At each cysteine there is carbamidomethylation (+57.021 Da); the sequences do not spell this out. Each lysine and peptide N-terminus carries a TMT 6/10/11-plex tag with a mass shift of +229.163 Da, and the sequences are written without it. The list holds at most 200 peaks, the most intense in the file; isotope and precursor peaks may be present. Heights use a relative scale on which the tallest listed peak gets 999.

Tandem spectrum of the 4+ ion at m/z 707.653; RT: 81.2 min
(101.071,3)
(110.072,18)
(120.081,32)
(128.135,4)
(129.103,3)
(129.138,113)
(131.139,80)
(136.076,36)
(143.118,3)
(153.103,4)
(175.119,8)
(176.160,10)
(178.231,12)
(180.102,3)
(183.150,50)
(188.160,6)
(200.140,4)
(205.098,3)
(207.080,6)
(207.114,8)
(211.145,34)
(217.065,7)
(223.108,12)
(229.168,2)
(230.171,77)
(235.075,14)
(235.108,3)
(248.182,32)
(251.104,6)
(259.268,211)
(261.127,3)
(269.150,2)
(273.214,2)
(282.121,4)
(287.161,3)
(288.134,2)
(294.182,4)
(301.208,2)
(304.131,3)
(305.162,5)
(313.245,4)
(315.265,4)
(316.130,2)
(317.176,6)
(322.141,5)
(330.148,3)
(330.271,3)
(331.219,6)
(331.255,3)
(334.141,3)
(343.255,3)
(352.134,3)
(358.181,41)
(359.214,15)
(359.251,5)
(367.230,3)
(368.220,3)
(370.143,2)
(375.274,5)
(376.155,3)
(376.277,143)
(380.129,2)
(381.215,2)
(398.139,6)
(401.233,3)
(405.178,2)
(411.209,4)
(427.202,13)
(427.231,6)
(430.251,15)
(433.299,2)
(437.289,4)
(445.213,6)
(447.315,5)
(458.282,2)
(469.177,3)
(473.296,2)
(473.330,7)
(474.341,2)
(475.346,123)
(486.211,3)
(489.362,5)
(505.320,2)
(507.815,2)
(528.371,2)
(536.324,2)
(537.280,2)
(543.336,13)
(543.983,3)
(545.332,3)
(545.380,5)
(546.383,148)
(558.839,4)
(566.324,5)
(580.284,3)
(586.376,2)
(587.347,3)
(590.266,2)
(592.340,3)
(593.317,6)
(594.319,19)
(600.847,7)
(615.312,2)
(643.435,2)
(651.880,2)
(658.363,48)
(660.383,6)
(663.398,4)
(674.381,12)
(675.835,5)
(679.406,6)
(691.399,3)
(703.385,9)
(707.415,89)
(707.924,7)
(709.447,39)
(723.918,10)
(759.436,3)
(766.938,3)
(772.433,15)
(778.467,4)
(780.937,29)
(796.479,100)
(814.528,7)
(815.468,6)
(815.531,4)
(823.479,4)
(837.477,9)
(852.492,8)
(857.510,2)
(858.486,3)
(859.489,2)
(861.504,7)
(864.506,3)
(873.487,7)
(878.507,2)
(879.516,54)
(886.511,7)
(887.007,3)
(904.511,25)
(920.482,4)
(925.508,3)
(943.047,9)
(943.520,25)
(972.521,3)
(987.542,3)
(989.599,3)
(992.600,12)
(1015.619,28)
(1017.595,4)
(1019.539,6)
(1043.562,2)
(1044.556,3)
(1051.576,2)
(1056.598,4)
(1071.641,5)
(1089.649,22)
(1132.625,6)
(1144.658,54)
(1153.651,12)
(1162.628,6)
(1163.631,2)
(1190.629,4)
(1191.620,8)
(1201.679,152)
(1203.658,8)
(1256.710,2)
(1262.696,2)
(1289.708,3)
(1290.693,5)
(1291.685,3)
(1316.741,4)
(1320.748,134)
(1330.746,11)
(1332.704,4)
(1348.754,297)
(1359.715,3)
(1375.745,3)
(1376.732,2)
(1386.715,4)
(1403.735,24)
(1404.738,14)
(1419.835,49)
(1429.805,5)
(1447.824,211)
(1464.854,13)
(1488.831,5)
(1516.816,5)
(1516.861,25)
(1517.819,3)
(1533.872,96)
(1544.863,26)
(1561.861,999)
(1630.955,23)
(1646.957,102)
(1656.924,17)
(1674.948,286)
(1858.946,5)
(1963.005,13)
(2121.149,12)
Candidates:
#1 EALDKEGFVNIPIM(ox)SYAVK, 99%
Modified residues: oxidation on M14
Formula: C121[13C]12H214N25[15N]3O36S
Monoisotopic mass: 2826.5810 Da
Bond coverage: 18 of 18
Protein: Delta-aminolevulinic acid dehydratase (hemB, P30950)
Precursor neutral mass: 2826.583 Da
Assigned peaks:
* 1561.861 = b10
* 1348.754 = b8
* 1674.948 = b11
* 1447.824 = b9
* 1201.679 = b7
* 546.383 = y3
* 376.277 = y1
* 475.346 = y2
* 129.138 = reporter
* 1646.957 = a11
* 796.479 = y5
* 1533.872 = a10
* 131.139 = reporter
* 230.171 = tag ion
* 1144.658 = b6
* 879.516 = y6-CH4SO
* 183.150 = int IP-CO
* 1419.835 = a9
* 658.363 = b4
* 358.181 = int PIM(ox)
* 709.447 = y4
* 136.076 = immonium Y
* 211.145 = int IP
* 120.081 = immonium F
* 1015.619 = b5
* 943.520 = y6
* 1089.649 = y8-CH4SO
* 772.433 = b10-H2O++
* 430.251 = b2
* 359.214 = b1
* 235.075 = int M(ox)S
* 543.336 = b3
* 1153.651 = y8
* 992.600 = y7-CH4SO
* 223.108 = int SY-CO
* 1330.746 = b8-H2O
* 943.047 = b13++
* 207.114 = int YA-CO
* 886.511 = b12++
* 217.065 = int M(ox)S-H2O
* 331.219 = a1
* 445.213 = int PIM(ox)S
* 251.104 = int SY
* 398.139 = int M(ox)SY
* 207.080 = int M(ox)S-CO
* 1429.805 = b9-H2O
* 322.141 = int SYA
* 359.251 = y1-NH3
* 778.467 = y5-H2O
* 1056.598 = y7
* 128.135 = reporter
* 925.508 = y6-H2O
* 334.141 = int EGF
* 691.399 = int KEGF
* 592.340 = b7-H2O++
* 261.127 = int IM(ox)
* 205.098 = int GF
* 304.131 = int SYA-H2O
* 469.177 = int M(ox)SYA
* 235.108 = int YA
* 887.007 = b12++ isotope
* 316.130 = int EGF-H2O
* 380.129 = int M(ox)SY-H2O
* 586.376 = int LDK
* 528.371 = y3-H2O
* 1051.576 = b15-NH3++
* 473.296 = int DK

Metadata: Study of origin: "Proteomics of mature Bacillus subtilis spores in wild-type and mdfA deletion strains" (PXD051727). Sample: Bacillus subtilis PY79. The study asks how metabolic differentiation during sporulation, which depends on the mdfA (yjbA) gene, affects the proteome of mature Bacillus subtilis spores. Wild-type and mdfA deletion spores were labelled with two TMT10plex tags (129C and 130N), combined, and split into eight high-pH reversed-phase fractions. The proteins were cleaved with trypsin. Instrument for these spectra: Orbitrap Fusion.